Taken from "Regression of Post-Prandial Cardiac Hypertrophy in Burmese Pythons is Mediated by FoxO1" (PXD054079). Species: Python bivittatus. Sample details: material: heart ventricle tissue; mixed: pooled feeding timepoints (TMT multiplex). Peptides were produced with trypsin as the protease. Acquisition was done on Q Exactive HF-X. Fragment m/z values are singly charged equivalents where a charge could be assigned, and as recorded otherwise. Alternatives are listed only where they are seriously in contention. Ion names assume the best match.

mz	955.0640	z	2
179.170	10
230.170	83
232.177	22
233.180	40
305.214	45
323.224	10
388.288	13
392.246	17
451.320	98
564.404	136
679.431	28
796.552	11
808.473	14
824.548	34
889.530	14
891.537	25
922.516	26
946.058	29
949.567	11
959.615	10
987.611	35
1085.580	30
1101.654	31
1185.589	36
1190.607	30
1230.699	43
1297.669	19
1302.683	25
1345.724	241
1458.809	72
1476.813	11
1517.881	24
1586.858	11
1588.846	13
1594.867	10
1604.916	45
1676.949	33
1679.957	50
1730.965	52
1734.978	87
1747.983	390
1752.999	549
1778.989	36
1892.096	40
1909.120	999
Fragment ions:
ion	m/z
y1	451.32
y2	564.40
y3	679.43
y4	808.47
y5	922.52
y6	1085.58
y7	1517.88
b1	392.25
b2	824.55
b3	987.61
b4	1101.65
b5	1230.70
b6	1345.72
b7	1458.81
a2	796.55
a3	959.62
parent-H2O^2+	946.06
parent	1909.12
intact tag	305.21
Putative peptide: (tmtpro)-SK(tmtpro)YNEDIK(tmtpro) 0.99
Mass error: -0.2 ppm | Share of listed intensity explained: 54% | Observed mass: 1908.113 Da | Order not shown by the fragments: none